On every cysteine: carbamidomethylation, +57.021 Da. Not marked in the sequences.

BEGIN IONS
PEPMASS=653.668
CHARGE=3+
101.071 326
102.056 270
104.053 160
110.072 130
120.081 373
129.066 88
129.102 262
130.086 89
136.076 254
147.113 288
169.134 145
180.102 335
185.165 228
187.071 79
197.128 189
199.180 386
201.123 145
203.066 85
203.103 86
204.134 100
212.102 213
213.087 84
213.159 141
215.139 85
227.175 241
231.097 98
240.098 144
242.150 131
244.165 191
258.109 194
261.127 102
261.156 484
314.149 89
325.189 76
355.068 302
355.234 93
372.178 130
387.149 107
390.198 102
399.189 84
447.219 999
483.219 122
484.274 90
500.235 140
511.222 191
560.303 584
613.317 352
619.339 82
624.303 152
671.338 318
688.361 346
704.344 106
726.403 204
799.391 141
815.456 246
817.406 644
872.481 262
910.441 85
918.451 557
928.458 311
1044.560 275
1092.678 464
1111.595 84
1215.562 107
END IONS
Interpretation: ILQEEISDLTEQLGEGGK, 99%
Theoretical neutral mass: 1957.9844 Da
Explained intensity: 64%
Backbone bonds with an ion: 15 of 17
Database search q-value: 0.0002
Protein: Myosin heavy chain 7-like isoform X1 (myh7l, A0AC58H620)
Position in protein: 1504-1521
Organism: Danio rerio
Neutral mass: 1957.982 Da
Order taken from the database: S7-D8
Annotation:
mz,ion
101.071,imm Q
102.056,imm E
129.102,y1-H2O
130.086,y1-NH3
147.113,y1
187.071,internal-GE
197.128,internal-LT-H2O
199.180,a2
201.123,internal-IS
203.066,internal-SD
203.103,internal-TE-CO
204.134,y2
213.087,internal-TE-H2O
215.139,internal-LT
227.175,b2
231.097,internal-TE
240.098,internal-QE-H2O
242.150,internal-LQ
258.109,internal-QE
261.156,y3
355.234,b3
372.178,internal-EEI
387.149,internal-QEE
390.198,y4
447.219,y5
484.274,b4
500.235,internal-LQEE
560.303,y6
613.317,b5
671.338,y7-NH3
688.361,y7
726.403,b6
799.391,y8-H2O
817.406,y8
918.451,y9
928.458,b8

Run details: This sample is of Danio rerio origin. Sample details: material: larval heads. Digestion enzyme: trypsin. Instrument: Q Exactive. The peak lists were processed by MaxQuant, which moves fragments of known charge to their 1+ m/z.